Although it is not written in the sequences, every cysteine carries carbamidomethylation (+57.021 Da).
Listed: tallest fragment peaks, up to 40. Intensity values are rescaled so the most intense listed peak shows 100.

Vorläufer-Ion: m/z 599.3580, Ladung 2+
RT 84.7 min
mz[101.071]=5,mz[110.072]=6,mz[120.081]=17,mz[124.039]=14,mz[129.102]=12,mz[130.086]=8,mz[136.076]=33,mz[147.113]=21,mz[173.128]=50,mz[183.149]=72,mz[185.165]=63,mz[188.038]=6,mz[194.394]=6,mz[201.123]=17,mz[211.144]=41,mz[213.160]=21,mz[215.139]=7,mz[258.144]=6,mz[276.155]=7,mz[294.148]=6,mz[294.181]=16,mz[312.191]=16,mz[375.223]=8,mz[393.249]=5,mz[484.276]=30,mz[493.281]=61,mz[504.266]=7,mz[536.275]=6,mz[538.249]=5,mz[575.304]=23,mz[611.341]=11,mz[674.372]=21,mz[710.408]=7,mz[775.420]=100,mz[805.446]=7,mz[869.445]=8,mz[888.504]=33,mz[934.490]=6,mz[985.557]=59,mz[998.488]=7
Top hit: VLPLTVAEVQ[Deamidated]K (very strong)
Calculated monoisotopic mass: 1196.7016 Da; Mass error: -0.2 ppm; Backbone bonds with an ion: 9 of 10; Protein: Mesothelin (MSLN, Q13421); Location: 539-549; Protein's organism: Homo sapiens; Observed mass: 1196.701 Da
Fragment matches: {"y1-H2O": 129.10, "y1-NH3": 130.09, "y1": 147.11, "int. TV-CO": 173.13, "int. LP-CO": 183.15, "a2": 185.17, "int. TV": 201.12, "int. LP": 211.14, "b2": 213.16, "int. LT": 215.14, "y2-H2O": 258.14, "y2": 276.16, "int. PLT-H2O": 294.18, "int. PLT": 312.19, "y3": 375.22, "y9-H2O²⁺": 484.28, "y9²⁺": 493.28, "y4": 504.27, "y5": 575.30, "int. PLTVAE": 611.34, "y6": 674.37, "y7": 775.42, "y8": 888.50, "y9": 985.56}

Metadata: Species: Homo sapiens. Recorded for this sample: material: saliva; clinical group: healthy; fraction: 3. Frag. method: HCD.